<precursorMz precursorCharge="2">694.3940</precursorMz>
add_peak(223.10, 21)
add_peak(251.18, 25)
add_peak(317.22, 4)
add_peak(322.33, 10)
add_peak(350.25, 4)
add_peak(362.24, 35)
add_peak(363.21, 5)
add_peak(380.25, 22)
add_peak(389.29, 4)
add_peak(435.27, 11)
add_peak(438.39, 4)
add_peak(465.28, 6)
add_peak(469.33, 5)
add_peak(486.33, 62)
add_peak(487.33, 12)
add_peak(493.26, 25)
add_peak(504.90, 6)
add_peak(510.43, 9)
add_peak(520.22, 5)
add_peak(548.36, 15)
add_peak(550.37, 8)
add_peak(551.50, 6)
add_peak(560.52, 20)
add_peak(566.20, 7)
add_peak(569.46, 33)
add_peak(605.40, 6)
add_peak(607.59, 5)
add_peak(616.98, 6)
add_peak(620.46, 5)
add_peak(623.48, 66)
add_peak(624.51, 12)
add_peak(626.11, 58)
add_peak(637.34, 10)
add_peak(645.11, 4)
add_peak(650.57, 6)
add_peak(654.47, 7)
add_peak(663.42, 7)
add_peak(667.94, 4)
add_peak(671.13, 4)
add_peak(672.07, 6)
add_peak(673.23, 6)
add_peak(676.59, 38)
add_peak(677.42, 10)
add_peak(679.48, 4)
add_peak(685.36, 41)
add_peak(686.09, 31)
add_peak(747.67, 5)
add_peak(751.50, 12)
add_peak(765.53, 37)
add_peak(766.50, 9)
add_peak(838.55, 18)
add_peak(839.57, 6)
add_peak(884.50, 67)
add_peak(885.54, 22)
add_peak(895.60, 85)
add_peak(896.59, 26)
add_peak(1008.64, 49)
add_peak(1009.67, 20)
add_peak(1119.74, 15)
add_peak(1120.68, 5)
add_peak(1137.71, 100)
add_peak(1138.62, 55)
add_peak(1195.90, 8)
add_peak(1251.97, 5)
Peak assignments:
y3: 389.29
y4: 486.33
y5: 623.48
y6: 751.50
y7: 838.55
y8: 895.60
y9: 1008.64
y9^2: 504.90
y10: 1137.71
y10^2: 569.46
y11^2: 626.11
b2: 251.18
b3: 380.25
b4: 493.26
b5: 550.37
b6: 637.34
b7: 765.53
y4-17: 469.33
y5-18: 605.40
y10-18: 1119.74
y10-18^2: 560.52
b3-18: 362.24
b8-18: 884.50
a2: 223.10
a4: 465.28
precursor-18^2: 685.36
y4 M+1: 487.33
y5 M+1: 624.51
b7 M+1: 766.50
y7 M+1: 839.57
y8 M+1: 896.59
y9 M+1: 1009.67
y10 M+1: 1138.62
Best match: HIEIGSKHPLTR
Confidence: 99%
Modified residues: none
Molecular formula: C61H102N20O17
Theoretical neutral mass: 1386.7732 Da
Error: +0.2 ppm
Intensity explained: 78%
Taxon: Staphylococcus aureus
Observed mass: 1386.773 Da
Order not shown by the fragments: L10-R12

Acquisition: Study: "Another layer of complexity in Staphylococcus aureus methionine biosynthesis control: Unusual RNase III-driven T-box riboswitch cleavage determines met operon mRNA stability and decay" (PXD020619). Taxon: Staphylococcus aureus subsp. aureus str. Newman. Experimental condition: strain: Newman; material: cells; medium: chemically defined medium without methionine; treatment: methionine addition after methionine deprivation; dose: 10 mM methionine; time: 240 min after methionine addition; method: Orbitrap Elite, label-free. Enzyme used for proteolysis: trypsin. Frag. method: CID. Fragment tolerance: 0.5 m/z.